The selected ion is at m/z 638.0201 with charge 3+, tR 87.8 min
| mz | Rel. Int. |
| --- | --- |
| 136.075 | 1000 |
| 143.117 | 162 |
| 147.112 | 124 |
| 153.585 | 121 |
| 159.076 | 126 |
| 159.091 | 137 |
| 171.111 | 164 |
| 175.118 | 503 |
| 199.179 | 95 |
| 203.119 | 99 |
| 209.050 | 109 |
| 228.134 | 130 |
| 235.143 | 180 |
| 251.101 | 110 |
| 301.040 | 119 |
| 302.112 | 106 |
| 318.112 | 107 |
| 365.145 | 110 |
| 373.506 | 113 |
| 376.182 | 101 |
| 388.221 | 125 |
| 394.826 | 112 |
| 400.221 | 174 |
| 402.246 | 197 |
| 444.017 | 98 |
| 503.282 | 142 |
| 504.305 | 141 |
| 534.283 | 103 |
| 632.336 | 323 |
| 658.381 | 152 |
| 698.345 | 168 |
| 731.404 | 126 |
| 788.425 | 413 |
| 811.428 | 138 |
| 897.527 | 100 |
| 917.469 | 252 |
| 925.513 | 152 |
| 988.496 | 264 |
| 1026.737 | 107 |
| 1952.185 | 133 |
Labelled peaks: {"y1": 175.118, "y3": 402.246, "y5": 632.336, "y6": 731.404, "y7": 788.425, "y8": 917.469, "y9": 988.496, "b2": 159.076, "b5": 400.221, "VAG internal": 228.134}
Interpretation: ASAGLIVAGLAAEGVTEVQR (0.90)
Mods: none | Elemental formula: C82H142N24O28 | Precursor error: -2.1 ppm | Stretches of unproven order: A1-S2, A3-L5, I6-A11, T16-E17, V18-Q19

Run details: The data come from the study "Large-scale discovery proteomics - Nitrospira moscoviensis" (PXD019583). Source organism: Nitrospira moscoviensis. Sample conditions: run type: fraction series; strain: M-1; genome: NZ_CP011801.1; material: cells; medium: NOB mineral salts medium with nitrite; setting: membrane bioreactor, steady state; extract: soluble protein fraction, high pH reversed-phase fractionated; fraction: high pH fraction 8. Cleavage enzyme: trypsin. Instrument | Q Exactive.